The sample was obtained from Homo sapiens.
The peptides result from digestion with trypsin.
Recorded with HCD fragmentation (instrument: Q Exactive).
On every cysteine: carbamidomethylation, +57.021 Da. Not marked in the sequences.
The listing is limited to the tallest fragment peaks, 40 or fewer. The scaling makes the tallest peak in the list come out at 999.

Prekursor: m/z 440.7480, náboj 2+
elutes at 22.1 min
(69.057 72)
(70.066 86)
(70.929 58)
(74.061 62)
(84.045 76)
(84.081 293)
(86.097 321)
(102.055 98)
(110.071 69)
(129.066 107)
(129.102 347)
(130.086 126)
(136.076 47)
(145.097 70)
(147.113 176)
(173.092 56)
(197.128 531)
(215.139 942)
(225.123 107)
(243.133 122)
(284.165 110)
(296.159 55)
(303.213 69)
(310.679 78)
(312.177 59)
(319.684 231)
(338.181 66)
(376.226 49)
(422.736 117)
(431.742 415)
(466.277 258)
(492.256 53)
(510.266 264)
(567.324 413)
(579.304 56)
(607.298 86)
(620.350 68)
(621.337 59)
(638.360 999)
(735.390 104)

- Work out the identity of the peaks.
  immonium T (74.061), immonium E-H2O (84.045), immonium K-NH3 (84.081), immonium L/I (86.097), a1 (102.055), y1-H2O (129.102), y1-NH3 (130.086), immonium Y (136.076), internal AT-CO (145.097), y1 (147.113), internal AT (173.092), a2 (215.139), b2-H2O (225.123), b2 (243.133), y4^2+ (284.165), b3-H2O (296.159), y2 (303.213), y5-H2O^2+ (310.679), y5^2+ (319.684), y6^2+ (376.226), precursor-H2O^2+ (431.742), y3 (466.277), internal ATYR (492.256), y4 (567.324), y5-H2O (620.350), y5-NH3 (621.337), y5 (638.360)

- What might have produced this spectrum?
  EIATYRK (99%)